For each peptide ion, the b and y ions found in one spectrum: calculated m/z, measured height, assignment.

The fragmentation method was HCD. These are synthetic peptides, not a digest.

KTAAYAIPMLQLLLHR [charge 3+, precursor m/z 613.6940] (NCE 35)
• 156.593 | 2 y2++
• 175.119 | 35 y1
• 230.150 | 3 b2
• 269.677 | 3 y4++
• 301.187 | 3 b3
• 303.666 | 2 b6++
• 312.178 | 24 y2
• 326.219 | 5 y5++
• 360.208 | 4 b7++
• 372.224 | 7 b4
• 390.248 | 4 y6++
• 408.734 | 17 b8++
• 425.262 | 44 y3
• 446.790 | 10 y7++
• 474.255 | 3 b9++
• 512.310 | 4 y8++
• 530.797 | 4 b10++
• 535.287 | 14 b5
• 538.346 | 65 y4
• 560.837 | 67 y9++
• 594.826 | 3 b11++
• 606.325 | 60 b6
• 617.379 | 6 y10++
• 651.430 | 71 y5
• 652.897 | 2 y11++
• 719.409 | 100 b7
• 734.429 | 2 y12++
• 779.489 | 73 y6
• 805.466 | 2 y14++
• 816.461 | 2 b8
• 892.573 | 46 y7
• 947.502 | 37 b9
• 1023.613 | 16 y8
• 1060.586 | 11 b10
• 1120.666 | 83 y9
• 1188.645 | 5 b11
• 1233.750 | 3 y10
• 1304.787 | 2 y11

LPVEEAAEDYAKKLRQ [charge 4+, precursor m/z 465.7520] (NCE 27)
• 147.076 | 1 y1
• 211.144 | 5 b2
• 272.682 | 1 y4++
• 302.855 | 2 y7+++
• 303.178 | 2 y2
• 310.213 | 6 b3
• 336.729 | 2 y5++
• 341.198 | 3 y8+++
• 372.248 | 6 y6++
• 384.212 | 3 y9+++
• 407.891 | 12 y10+++
• 416.262 | 6 y3
• 431.570 | 3 y11+++
• 439.255 | 19 b4
• 453.780 | 23 y7++
• 511.293 | 57 y8++
• 544.357 | 10 y4
• 550.621 | 2 y14+++
• 568.298 | 43 b5
• 575.814 | 100 y9++
• 582.972 | 32 y15+++
• 611.333 | 91 y10++
• 639.335 | 31 b6
• 646.852 | 20 y11++
• 672.452 | 5 y5
• 710.372 | 6 b7
• 711.373 | 10 y12++
• 743.489 | 5 y6
• 775.894 | 14 y13++
• 825.428 | 3 y14++
• 839.415 | 1 b8
• 906.552 | 1 y7
• 954.441 | 1 b9
• 1021.579 | 1 y8

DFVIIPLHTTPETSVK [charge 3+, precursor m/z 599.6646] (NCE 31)
• 147.113 | 6 y1
• 246.181 | 3 y2
• 263.103 | 64 b2
• 333.213 | 2 y3
• 362.171 | 20 b3
• 434.261 | 4 y4
• 475.255 | 3 b4
• 500.259 | 31 y9++
• 556.801 | 5 y10++
• 605.327 | 100 y11++
• 660.356 | 12 y6
• 661.869 | 33 y12++
• 718.411 | 10 y13++
• 761.404 | 8 y7
• 767.946 | 16 y14++
• 776.406 | 1 b14++
• 862.452 | 22 y8
• 999.511 | 19 y9
• 1112.595 | 3 y10
• 1209.647 | 22 y11
• 1322.731 | 1 y12

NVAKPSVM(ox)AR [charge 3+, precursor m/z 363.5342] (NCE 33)
• 175.119 | 33 y1
• 214.119 | 8 b2
• 246.156 | 30 y2
• 299.171 | 1 b6++
• 338.676 | 73 y6++
• 393.191 | 52 y3
• 402.723 | 17 y7++
• 438.242 | 7 y8++
• 492.260 | 14 y4
• 579.292 | 32 y5
• 676.345 | 100 y6

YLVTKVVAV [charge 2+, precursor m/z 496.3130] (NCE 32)
• 118.086 | 72 y1
• 189.123 | 49 y2
• 277.155 | 100 b2
• 376.223 | 9 b3
• 387.260 | 8 y4
• 477.271 | 12 b4
• 515.355 | 14 y5
• 616.403 | 54 y6
• 704.434 | 32 b6
• 715.471 | 75 y7
• 803.503 | 13 b7
• 828.555 | 12 y8

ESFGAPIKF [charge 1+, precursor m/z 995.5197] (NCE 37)
• 166.086 | 6 y1
• 217.082 | 8 b2
• 294.181 | 100 y2
• 407.265 | 8 y3
• 421.172 | 6 b4
• 492.209 | 8 b5
• 504.318 | 17 y4

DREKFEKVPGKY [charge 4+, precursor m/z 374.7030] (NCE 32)
• 182.081 | 19 y1
• 226.119 | 9 b5+++
• 232.629 | 69 y4++
• 272.135 | 18 b2
• 310.176 | 42 y2
• 338.674 | 14 b5++
• 344.854 | 19 b8+++
• 367.198 | 54 y3
• 401.178 | 22 b3
• 403.196 | 13 b6++
• 410.732 | 3 y7++
• 438.910 | 4 b11+++
• 464.250 | 100 y4
• 467.243 | 69 b7++
• 516.777 | 12 b8++
• 529.273 | 31 b4
• 563.319 | 4 y5
• 593.814 | 3 b10++
• 676.341 | 12 b5
• 805.384 | 40 b6

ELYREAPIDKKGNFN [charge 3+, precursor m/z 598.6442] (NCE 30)
• 133.061 | 71 y1
• 243.134 | 9 b2
• 280.129 | 16 y2
• 346.174 | 6 b5++
• 354.195 | 27 y6++
• 381.693 | 32 b6++
• 394.172 | 1 y3
• 411.709 | 13 y7++
• 430.219 | 30 b7++
• 451.194 | 1 y4
• 468.251 | 2 y8++
• 486.761 | 1 b8++
• 516.777 | 46 y9++
• 552.296 | 15 y10++
• 579.289 | 20 y5
• 608.322 | 1 b10++
• 616.817 | 1 y11++
• 672.370 | 8 b11++
• 691.341 | 25 b5
• 694.868 | 4 y12++
• 700.880 | 4 b12++
• 707.383 | 20 y6
• 757.902 | 16 b13++
• 762.378 | 100 b6
• 776.399 | 30 y13++
• 822.410 | 61 y7
• 831.436 | 31 b14++
• 832.941 | 7 y14++
• 859.431 | 2 b7
• 935.495 | 13 y8
• 972.515 | 10 b8
• 1032.547 | 11 y9
• 1087.542 | 20 b9
• 1215.637 | 2 b10

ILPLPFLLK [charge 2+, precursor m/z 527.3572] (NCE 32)
• 227.175 | 16 b2
• 373.281 | 6 y3
• 414.273 | 25 y7++
• 617.402 | 100 y5
• 681.433 | 7 b6
• 730.486 | 8 y6
• 827.539 | 78 y7

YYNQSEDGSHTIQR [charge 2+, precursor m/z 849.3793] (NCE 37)
• 175.119 | 48 y1
• 303.178 | 43 y2
• 327.134 | 37 b2
• 416.262 | 34 y3
• 441.177 | 24 b3
• 517.309 | 44 y4
• 654.368 | 47 y5
• 798.422 | 100 y7
• 913.449 | 58 y8
• 1042.491 | 53 y9
• 1129.523 | 84 y10
• 1371.625 | 29 y12

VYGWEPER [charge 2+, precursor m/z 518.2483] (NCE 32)
• 175.119 | 11 y1
• 263.139 | 14 b2
• 320.160 | 6 b3
• 401.214 | 28 y3
• 468.714 | 3 y7++
• 530.257 | 19 y4
• 716.336 | 14 y5
• 773.358 | 100 y6
• 936.421 | 21 y7